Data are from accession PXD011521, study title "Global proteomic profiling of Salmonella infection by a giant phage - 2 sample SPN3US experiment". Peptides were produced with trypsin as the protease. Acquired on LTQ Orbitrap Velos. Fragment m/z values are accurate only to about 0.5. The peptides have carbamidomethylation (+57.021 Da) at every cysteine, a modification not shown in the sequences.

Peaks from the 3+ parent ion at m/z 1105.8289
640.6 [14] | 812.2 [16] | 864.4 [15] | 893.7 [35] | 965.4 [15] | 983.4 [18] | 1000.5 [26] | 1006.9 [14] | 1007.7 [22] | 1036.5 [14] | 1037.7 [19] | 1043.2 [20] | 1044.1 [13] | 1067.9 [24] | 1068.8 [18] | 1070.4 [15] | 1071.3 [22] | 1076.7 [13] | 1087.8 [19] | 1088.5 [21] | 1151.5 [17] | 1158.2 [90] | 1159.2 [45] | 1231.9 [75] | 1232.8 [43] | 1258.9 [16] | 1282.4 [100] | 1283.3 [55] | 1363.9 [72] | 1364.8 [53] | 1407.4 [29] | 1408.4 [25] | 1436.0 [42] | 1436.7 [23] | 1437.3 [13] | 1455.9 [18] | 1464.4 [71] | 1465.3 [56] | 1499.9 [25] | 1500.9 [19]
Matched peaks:
y7	864.4
y9 +TA	1036.5
y10 +D	1151.5
y11++ +K	640.6
y14++ +DEV	812.2
y15++ +Y	893.7
y17++ +NI	1006.9
y18++ +Q	1071.3
y20++ +SS	1158.2
y21++ +F	1231.9
y22++ +T	1282.4
y23++ +Y	1363.9
y24++ +S	1407.4
y25++ +G	1436.0
y27++ +AG	1499.9
y28+++ +E	1043.2
b11	1088.5
b10-H2O	983.4
b11-H2O	1070.4
y26++ or b27++	1464.4
First choice: STEAGGSYTFSSQNIYDEVKDTANDVFDVR, 99%
Mods: none | Molecular formula: C142H211N37O55 | Calculated mass: 3314.4851 Da | Precursor error: -6.1 ppm | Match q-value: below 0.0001 | Measured neutral mass: 3314.465 Da | Residues the ladder does not order: S1-T2, A4-G5, N14-I15, D17-V19, T22-A23, N24-R30